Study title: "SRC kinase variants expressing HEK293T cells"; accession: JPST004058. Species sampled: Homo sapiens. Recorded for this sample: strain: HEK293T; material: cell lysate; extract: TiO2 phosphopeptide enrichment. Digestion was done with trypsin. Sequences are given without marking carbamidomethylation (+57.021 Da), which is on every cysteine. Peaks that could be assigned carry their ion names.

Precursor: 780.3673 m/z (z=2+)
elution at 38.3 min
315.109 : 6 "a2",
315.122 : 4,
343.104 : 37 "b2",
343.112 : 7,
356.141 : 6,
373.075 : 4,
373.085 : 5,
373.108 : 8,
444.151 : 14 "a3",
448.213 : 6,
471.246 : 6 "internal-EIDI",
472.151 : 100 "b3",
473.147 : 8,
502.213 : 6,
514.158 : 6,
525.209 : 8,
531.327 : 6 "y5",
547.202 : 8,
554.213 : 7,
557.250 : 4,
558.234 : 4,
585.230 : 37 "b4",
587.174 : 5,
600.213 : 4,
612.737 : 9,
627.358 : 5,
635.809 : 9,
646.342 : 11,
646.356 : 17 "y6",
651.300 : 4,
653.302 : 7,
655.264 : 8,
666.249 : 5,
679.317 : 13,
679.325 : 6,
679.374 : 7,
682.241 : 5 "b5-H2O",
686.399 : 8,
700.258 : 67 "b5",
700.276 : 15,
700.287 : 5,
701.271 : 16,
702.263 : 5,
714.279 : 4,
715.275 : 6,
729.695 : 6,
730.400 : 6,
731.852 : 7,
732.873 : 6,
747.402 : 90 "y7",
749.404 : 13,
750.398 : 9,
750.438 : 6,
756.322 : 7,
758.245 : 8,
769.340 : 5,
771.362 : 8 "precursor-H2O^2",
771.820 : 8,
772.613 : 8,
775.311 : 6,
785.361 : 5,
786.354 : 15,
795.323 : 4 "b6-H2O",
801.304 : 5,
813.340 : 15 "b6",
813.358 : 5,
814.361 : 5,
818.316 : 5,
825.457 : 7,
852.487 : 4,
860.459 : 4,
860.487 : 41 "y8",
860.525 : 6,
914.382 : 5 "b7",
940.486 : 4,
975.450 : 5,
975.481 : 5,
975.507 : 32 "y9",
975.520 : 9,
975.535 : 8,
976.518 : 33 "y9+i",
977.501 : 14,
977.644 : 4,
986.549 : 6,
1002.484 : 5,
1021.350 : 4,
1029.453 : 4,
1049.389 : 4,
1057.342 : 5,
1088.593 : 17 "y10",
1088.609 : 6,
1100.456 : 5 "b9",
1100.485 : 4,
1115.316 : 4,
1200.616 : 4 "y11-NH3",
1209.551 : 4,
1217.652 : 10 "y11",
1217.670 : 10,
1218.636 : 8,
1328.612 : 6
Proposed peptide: VY[Phospho]EIDITDASVVR - very likely, 90%
Intensity explained: 52%; Cleavages seen: 8 of 12; From protein: WD repeat-containing protein 70 (WDR70, Q9NW82); Protein positions: 464-476